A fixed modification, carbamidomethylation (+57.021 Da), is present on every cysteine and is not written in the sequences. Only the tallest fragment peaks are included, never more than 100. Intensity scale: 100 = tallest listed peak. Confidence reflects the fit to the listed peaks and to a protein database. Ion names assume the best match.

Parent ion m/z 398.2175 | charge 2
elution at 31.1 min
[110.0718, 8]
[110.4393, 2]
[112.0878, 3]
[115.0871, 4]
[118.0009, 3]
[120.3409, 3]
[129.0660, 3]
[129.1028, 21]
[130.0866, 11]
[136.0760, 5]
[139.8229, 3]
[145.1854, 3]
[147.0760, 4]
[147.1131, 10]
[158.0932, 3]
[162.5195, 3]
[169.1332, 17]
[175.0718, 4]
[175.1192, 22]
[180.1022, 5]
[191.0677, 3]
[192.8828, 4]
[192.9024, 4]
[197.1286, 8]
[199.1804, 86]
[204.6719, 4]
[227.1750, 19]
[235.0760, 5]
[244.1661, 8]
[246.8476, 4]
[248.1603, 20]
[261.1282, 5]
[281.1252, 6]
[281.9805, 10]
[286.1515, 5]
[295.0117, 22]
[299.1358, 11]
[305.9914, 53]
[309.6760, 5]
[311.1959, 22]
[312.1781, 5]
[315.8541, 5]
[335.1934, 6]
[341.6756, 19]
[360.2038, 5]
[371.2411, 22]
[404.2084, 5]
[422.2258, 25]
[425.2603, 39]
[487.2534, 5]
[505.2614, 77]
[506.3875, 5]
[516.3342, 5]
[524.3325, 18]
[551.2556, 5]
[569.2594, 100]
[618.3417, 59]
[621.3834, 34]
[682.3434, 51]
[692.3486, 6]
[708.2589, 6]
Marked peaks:
mz,ion
147.1131,y1+ +K
248.1603,y2+ +T
335.1934,y3+ +S
422.2258,y4+ +S
569.2594,y5+ +M[+15.9949]
682.3434,y6+ +L
341.6756,y6++
227.1750,b2+ +LL
129.1028,y1-H2O+
130.0866,y1-NH3+
505.2614,y5-CH4SO+
618.3417,y6-CH4SO+
309.6760,y6-CH4SO++
199.1804,a2+
Putative peptide: LLM[+15.9949]SSTK 99%
PTMs: oxidation on M3
Elemental formula: C33H62N8O12S
Error: -0.4 ppm
Bond coverage: 6 of 6
Observed mass: 794.420 Da

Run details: Source organism: Homo sapiens. Protease used: trypsin. Fragmented by HCD.